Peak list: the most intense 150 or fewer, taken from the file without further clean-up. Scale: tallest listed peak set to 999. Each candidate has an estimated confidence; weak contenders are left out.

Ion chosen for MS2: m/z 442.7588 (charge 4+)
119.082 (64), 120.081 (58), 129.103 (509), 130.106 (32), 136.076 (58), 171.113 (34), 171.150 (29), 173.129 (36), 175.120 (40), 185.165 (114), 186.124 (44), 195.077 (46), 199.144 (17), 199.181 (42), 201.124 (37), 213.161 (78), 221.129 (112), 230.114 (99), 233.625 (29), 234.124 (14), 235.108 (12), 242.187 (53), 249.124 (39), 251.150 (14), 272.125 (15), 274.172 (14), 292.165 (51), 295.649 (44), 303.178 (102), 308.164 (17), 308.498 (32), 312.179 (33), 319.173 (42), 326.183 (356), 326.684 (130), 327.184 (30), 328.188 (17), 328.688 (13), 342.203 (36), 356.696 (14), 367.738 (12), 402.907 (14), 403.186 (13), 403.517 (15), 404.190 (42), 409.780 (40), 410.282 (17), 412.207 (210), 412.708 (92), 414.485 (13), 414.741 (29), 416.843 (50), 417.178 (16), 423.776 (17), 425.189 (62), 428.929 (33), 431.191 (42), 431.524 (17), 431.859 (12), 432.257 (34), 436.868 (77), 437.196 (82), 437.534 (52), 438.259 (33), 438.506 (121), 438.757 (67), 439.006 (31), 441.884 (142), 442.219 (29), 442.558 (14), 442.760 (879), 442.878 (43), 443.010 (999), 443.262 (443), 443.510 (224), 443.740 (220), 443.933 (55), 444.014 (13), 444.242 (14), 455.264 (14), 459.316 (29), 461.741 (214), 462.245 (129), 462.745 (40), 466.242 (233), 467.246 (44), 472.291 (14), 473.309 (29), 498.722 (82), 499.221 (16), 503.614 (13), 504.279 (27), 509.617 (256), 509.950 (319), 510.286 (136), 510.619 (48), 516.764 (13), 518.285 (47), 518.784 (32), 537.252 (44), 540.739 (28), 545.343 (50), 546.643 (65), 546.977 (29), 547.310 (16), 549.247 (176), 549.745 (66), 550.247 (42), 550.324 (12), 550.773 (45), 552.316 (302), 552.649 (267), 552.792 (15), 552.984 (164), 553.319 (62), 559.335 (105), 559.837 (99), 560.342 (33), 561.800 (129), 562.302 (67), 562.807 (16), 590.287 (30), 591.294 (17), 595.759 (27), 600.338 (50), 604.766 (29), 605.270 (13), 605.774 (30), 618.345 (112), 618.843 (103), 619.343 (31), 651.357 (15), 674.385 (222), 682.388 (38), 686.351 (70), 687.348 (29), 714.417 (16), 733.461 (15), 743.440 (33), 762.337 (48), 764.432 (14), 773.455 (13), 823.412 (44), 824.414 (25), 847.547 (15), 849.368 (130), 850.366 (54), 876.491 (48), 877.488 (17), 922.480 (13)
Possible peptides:
1. IKYKLSIVGDGKYGAR 0.99
Theoretical neutral mass: 1767.0043 Da; Error: +1.0 ppm; Intensity explained: 61%; Backbone bonds with an ion: 12 of 15; Stretches of unproven order: G9-D10, G11-K12, G14-A15
Assigned peaks: 136.08 -> Imm-Y, 175.12 -> y1, 233.63 -> y4 2+, 234.12 -> y4 2+ isotope, 242.19 -> b2, 272.13 -> internal-VGD, 303.18 -> y3, 308.16 -> y9 3+, 326.18 -> y6 2+, 326.68 -> y6 2+ isotope, 327.18 -> y6 2+ 2nd isotope, 412.21 -> y8 2+, 412.71 -> y8 2+ isotope, 414.49 -> y15 4+, 423.78 -> b7 2+, 438.26 -> precursor-H2O 4+, 438.51 -> precursor-NH3 4+, 438.76 -> precursor-NH3 4+ isotope, 439.01 -> precursor-NH3 4+ 2nd isotope, 442.76 -> precursor 4+, 443.01 -> precursor 4+ isotope, 443.26 -> precursor 4+ 2nd isotope, 443.51 -> precursor 4+ 3rd isotope, 455.26 -> y13 3+, 461.74 -> y9 2+, 462.25 -> y9 2+ isotope, 462.75 -> y9 2+ 2nd isotope, 466.24 -> y4, 467.25 -> y4 isotope, 473.31 -> b8 2+, 509.62 -> y14 3+, 509.95 -> y14 3+ isotope, 510.29 -> y14 3+ 2nd isotope, 510.62 -> y14 3+ 3rd isotope, 518.29 -> y10 2+, 518.78 -> y10 2+ isotope, 552.32 -> y15 3+, 552.65 -> y15 3+ isotope, 552.79 -> y11-H2O 2+, 552.98 -> y15 3+ 2nd isotope, 553.32 -> y15 3+ 3rd isotope, 559.34 -> b10 2+, 559.84 -> b10 2+ isotope, 560.34 -> b10 2+ 2nd isotope, 561.80 -> y11 2+, 562.30 -> y11 2+ isotope, 562.81 -> y11 2+ 2nd isotope, 618.35 -> y12 2+, 618.84 -> y12 2+ isotope, 619.34 -> y12 2+ 2nd isotope, 651.36 -> y6, 682.39 -> y13 2+, 733.46 -> b6, 823.41 -> y8, 824.41 -> y8 isotope, 922.48 -> y9

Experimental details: Source organism: Homo sapiens. Enzymatic digestion was performed using trypsin. Precursors were fragmented using HCD.